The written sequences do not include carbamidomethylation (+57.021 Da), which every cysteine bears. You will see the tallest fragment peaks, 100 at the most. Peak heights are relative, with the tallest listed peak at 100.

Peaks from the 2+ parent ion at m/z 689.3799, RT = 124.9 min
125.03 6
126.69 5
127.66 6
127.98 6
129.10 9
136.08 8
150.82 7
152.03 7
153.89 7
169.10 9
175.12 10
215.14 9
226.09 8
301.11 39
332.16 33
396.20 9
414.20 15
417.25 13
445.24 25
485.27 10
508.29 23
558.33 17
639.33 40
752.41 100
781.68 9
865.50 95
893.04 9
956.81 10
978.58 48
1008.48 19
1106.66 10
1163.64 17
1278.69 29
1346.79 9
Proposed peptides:
1) VDGQLLLMAVYR	secure
Calculated monoisotopic mass: 1376.7486 Da
Precursor mass error: -2.4 ppm
Share of listed intensity explained: 60%
Protein: Secreted frizzled-related protein 5 (SFRP5, Q5T4F7)
Taxon: Homo sapiens
Residues whose order the peaks leave open: D2-Q4, A9-Y11
Peak annotations:
175.12 → y(1)
508.29 → y(4)
639.33 → y(5)
752.41 → y(6)
865.50 → y(7)
978.58 → y(8)
1278.69 → y(11)
301.11 → int(DGQ)
414.20 → int(DGQL)
136.08 → Y immonium

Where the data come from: Organism(s): Homo sapiens. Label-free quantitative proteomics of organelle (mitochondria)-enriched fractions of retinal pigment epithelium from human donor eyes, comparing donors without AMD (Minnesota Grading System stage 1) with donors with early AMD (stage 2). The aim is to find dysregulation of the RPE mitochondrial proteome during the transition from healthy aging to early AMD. Sample conditions: material: retinal pigment epithelium, organelle-enriched fraction; clinical group: early AMD (Minnesota Grading System stage 2). Digestion protease: trypsin. For these measurements the instrument was Orbitrap Fusion Lumos.